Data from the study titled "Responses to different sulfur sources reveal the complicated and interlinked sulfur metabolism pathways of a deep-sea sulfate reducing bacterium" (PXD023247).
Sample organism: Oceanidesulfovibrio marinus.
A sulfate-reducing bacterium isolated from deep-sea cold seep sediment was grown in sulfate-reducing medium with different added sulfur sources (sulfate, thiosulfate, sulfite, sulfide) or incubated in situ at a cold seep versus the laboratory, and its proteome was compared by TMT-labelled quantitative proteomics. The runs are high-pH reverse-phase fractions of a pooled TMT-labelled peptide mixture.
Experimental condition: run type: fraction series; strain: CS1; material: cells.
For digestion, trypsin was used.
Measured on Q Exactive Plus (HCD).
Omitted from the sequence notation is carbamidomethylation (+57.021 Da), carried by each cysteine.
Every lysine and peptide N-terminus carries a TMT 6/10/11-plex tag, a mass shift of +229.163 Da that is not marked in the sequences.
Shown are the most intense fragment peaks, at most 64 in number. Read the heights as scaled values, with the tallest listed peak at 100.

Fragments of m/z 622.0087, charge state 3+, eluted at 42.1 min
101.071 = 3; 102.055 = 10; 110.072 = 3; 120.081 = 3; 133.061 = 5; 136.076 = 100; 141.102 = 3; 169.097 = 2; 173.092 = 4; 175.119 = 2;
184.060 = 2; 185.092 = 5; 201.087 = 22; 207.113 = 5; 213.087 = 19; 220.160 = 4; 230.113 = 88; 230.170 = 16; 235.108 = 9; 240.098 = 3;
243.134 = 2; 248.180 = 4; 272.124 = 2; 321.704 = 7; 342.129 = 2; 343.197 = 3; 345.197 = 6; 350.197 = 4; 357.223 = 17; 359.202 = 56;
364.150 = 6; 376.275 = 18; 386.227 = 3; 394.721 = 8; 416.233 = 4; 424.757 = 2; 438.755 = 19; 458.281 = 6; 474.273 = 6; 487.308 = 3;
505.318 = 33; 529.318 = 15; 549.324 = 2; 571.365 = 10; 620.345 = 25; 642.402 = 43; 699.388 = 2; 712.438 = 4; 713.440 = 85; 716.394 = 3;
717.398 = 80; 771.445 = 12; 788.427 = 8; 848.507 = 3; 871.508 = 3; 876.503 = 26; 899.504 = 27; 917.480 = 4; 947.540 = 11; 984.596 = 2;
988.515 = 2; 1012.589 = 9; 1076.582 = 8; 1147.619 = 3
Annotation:
376.275,y(1)
505.318,y(2)
620.345,y(3)
717.398,y(4)
359.202,y(4)^2
788.427,y(5)
394.721,y(5)^2
917.480,y(6)
988.515,y(7)
345.197,b(1)
458.281,b(2)
571.365,b(3)
642.402,b(4)
713.440,b(5)
876.503,b(6)
947.540,b(7)
1076.582,b(8)
1147.619,b(9)
487.308,y(2)-H2O
699.388,y(4)-H2O
350.197,y(4)-H2O^2
848.507,a(6)
141.102,internal-AP-CO
169.097,internal-AP
173.092,internal-AE-CO
185.092,internal-PD-CO
201.087,internal-AE
207.113,internal-AY-CO
213.087,internal-PD
235.108,internal-AY
272.124,internal-AEA
342.129,internal-PDE
364.150,internal-YAE
102.055,Imm-E
136.076,Imm-Y
230.170,tag ion
Rank 1: DILAAYAEAPDEK - 99%
Elemental formula: C78[13C]8H136N16[15N]2O27 | Bond coverage: 12 of 12 | Observed mass: 1863.004 Da